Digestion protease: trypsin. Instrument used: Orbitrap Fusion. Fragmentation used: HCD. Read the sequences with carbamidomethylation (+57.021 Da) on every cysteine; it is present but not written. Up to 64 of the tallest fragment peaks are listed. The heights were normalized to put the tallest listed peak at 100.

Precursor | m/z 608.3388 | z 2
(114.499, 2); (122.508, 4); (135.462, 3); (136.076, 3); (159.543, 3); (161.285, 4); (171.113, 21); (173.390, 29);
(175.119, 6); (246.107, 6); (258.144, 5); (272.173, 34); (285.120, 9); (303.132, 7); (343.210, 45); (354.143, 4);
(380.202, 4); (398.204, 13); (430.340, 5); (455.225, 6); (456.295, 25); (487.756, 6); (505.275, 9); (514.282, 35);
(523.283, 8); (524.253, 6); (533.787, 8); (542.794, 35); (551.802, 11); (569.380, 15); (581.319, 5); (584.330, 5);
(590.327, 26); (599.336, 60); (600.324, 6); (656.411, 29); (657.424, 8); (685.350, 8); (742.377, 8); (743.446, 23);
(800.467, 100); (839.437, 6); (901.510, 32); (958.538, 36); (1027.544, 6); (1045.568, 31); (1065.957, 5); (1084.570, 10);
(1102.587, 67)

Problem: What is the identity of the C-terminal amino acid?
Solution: Residue: arginine (R).

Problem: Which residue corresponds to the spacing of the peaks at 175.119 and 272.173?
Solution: The distance between the peaks is 97.054, which fits the residue mass of proline (P), 97.053.

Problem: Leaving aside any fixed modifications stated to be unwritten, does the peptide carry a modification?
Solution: No, there is none to report.

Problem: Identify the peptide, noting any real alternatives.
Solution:
1. IGSGTGSSLLAPR (prob. 99%)

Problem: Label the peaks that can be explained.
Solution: {"175.12": "y1", "272.17": "y2", "343.21": "y3", "456.30": "y4", "569.38": "y5", "656.41": "y6", "743.45": "y7", "800.47": "y8", "901.51": "y9", "958.54": "y10", "1045.57": "y11", "523.28": "y11 2+", "1102.59": "y12", "551.80": "y12 2+", "171.11": "b2", "258.14": "b3", "514.28": "y11-H2O 2+", "1084.57": "y12-H2O", "542.79": "y12-H2O 2+", "398.20": "b5-H2O", "455.23": "b6-H2O", "742.38": "b9-H2O", "599.34": "precursor-H2O 2+", "303.13": "internal GSGT"}

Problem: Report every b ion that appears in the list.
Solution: b2 and b3.